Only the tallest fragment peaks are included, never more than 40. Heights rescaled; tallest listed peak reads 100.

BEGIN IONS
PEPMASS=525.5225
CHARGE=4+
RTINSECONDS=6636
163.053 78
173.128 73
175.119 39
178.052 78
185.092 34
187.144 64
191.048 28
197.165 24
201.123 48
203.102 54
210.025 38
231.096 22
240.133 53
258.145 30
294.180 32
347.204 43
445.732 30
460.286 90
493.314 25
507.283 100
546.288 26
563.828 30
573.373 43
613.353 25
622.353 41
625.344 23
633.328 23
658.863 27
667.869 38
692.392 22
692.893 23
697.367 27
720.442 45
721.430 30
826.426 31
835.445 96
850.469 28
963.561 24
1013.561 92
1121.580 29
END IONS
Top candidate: VTTEQYQKAAEEVEAKFK (confidence 90%)
Modifications: none; Formula: C93H147N23O32; Monoisotopic mass: 2098.0582 Da; Backbone bonds with an ion: 8 of 17; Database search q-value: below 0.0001; Measured neutral mass: 2098.061 Da
Fragment ions: [(173.128, "a2"), (201.123, "b2"), (622.353, "y5"), (294.180, "y2"), (826.426, "y14-NH3^2"), (721.430, "y6"), (1121.580, "y10"), (850.469, "y7"), (493.314, "y4"), (625.344, "y11^2")]

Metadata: The study covers Homo sapiens and Mus musculus. Protein digestion was performed with trypsin. Instrument of acquisition: Q Exactive.